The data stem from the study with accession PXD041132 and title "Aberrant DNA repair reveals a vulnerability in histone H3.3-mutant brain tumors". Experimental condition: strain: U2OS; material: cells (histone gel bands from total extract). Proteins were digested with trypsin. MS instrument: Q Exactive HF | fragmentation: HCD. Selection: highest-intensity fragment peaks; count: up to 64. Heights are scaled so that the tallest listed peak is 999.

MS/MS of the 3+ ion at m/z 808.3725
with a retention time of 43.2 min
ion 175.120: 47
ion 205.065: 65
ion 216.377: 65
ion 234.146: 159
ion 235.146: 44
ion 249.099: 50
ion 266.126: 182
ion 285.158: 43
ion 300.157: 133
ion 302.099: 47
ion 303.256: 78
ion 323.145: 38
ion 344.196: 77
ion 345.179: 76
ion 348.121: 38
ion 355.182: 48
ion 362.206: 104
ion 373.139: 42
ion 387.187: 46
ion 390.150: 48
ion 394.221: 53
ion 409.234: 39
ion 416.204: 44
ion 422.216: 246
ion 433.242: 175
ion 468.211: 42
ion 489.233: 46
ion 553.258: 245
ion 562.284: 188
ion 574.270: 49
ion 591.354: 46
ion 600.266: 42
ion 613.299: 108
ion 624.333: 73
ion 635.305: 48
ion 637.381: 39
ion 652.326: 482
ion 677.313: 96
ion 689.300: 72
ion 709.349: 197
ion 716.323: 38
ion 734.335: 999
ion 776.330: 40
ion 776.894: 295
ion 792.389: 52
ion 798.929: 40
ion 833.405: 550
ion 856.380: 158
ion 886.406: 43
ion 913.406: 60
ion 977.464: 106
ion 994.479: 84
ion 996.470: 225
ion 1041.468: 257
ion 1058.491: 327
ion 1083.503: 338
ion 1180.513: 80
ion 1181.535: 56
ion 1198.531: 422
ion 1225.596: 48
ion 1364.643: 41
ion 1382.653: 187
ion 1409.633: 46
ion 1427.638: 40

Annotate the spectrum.
234.146 y2+ | 362.206 y3+ | 433.242 y4+ | 562.284 y5+ | 677.313 y6+ | 734.335 y7+ | 833.405 y8+ | 996.470 y9+ | 1083.503 y10+ | 1198.531 y11+ | 1382.653 y12+ | 886.406 y16++ | 266.126 b2+ | 323.145 b3+ | 422.216 b4+ | 553.258 b5+ | 652.326 b6+ | 709.349 b7+ | 355.182 b7++ | 856.380 b8+ | 913.406 b9+ | 1041.468 b10+ | 1225.596 b11+ | 613.299 b11++ | 1427.638 b13+ | 344.196 y3-H2O+ | 345.179 y3-NH3+ | 716.323 y7-H2O+ | 1180.513 y11-H2O+ | 1364.643 y12-H2O+ | 249.099 b2-NH3+ | 635.305 b6-NH3+ | 792.389 b8-CH4SO+ | 977.464 b10-CH4SO+ | 1409.633 b13-H2O+ | 394.221 a4+ | 624.333 a6+ | 205.065 int GM[+15.9949] | 285.158 int QGV | 300.157 int K[+56.0262]D | 302.099 int GDE | 373.139 int GDEA | 387.187 int K[+56.0262]DS

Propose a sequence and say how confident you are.
HQGVMVGM[+15.9949]GQK[+56.0262]DSYVGDEAQSK
Estimated confidence: high, 90%

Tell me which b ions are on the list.
b2, b3, b4, b5, b6, b7, b8, b9, b10, b11 and b13.